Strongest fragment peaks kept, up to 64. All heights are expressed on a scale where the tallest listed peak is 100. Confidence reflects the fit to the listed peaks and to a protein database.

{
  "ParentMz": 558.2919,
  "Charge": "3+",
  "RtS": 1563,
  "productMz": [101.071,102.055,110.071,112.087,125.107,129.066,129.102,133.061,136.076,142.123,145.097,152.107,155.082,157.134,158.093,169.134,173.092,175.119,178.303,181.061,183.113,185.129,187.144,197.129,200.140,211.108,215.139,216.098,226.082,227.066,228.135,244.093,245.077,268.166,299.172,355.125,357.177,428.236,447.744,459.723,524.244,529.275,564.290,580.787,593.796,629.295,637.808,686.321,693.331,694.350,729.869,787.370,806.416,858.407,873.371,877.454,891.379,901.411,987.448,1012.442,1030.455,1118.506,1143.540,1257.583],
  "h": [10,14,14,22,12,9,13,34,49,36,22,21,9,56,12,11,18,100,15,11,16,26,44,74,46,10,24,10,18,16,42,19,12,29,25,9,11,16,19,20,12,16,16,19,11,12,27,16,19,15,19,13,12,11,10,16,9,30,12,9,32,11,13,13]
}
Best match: LTAINLENTEENRR 99%
Molecular formula: C68H117N23O26
Monoisotopic mass: 1671.8540 Da
Intensity explained: 65%
Bond coverage: 7 of 13
Protein: Fructose-bisphosphate aldolase (O3P69_001657, A0AAW0UYP4)
Protein positions: 44-57
Protein's organism: Scylla paramamosain
Order not shown by the fragments: L1-T2, N8-R13
Peak assignments: 102.055 -> imm E | 112.087 -> imm R-NH3 | 145.097 -> int. TA-CO | 155.082 -> int. TA-H2O | 157.134 -> int. AI-CO | 158.093 -> y1-NH3 | 173.092 -> int. TA | 175.119 -> y1 | 185.129 -> int. AI | 187.144 -> a2 | 197.129 -> b2-H2O | 200.140 -> int. IN-CO | 215.139 -> b2 | 216.098 -> int. NT | 226.082 -> int. EN-H2O | 228.135 -> int. IN | 244.093 -> int. EN | 268.166 -> b3-H2O | 299.172 -> int. AIN | 357.177 -> int. NLE | 428.236 -> y3-NH3 | 459.723 -> y7^2 | 524.244 -> y8^2 | 580.787 -> y9^2 | 629.295 -> y10-NH3^2 | 637.808 -> y10^2 | 686.321 -> y5-NH3 | 694.350 -> y11^2 | 729.869 -> y12^2 | 787.370 -> y6-NH3 | 901.411 -> y7-NH3 | 1030.455 -> y8-NH3 | 1143.540 -> y9-NH3 | 1257.583 -> y10-NH3

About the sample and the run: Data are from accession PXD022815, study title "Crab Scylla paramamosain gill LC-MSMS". Species of origin: Scylla paramamosain. The protease here was trypsin. Setup: Orbitrap Fusion Lumos, HCD.